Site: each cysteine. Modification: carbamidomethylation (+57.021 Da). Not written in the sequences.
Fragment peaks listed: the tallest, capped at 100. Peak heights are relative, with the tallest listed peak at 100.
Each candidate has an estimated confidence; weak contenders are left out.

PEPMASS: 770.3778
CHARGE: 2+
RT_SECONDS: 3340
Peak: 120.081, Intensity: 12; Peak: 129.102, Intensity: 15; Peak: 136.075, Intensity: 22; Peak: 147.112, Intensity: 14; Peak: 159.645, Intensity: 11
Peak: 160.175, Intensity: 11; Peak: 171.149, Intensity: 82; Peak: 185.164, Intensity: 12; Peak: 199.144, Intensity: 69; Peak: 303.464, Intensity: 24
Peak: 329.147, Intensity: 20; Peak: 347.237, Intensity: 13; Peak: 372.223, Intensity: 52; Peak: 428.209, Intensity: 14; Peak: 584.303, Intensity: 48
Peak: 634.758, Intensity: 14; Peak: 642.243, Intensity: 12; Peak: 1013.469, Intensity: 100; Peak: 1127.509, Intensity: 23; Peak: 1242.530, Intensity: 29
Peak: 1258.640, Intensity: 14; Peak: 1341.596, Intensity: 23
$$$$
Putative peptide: VVVDNPSNMPDPQK, 99%
Modifications: none | Calculated mass: 1538.7399 Da | Share of listed intensity explained: 77% | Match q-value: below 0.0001 | Protein: Elongation factor 4 (lepA, A0ABM5LZF6) | Protein positions: 392-405
Marked peaks: y9 1013.469, a2 171.149, b2 199.144, y3 372.223, y5 584.303, y11 1242.530, y10 1127.509, y12 1341.596, int VDN 329.147, y1-H2O 129.102, y1 147.112, int VVDN 428.209

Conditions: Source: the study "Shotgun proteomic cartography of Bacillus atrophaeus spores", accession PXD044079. The sample was prepared from Bacillus atrophaeus ATCC 9372. Conditions of this sample: strain: ATCC 9372; material: spores; extract: SDS-PAGE single band, trypsin digest. Digestion of the proteins employed trypsin. MS instrument: Q Exactive HF.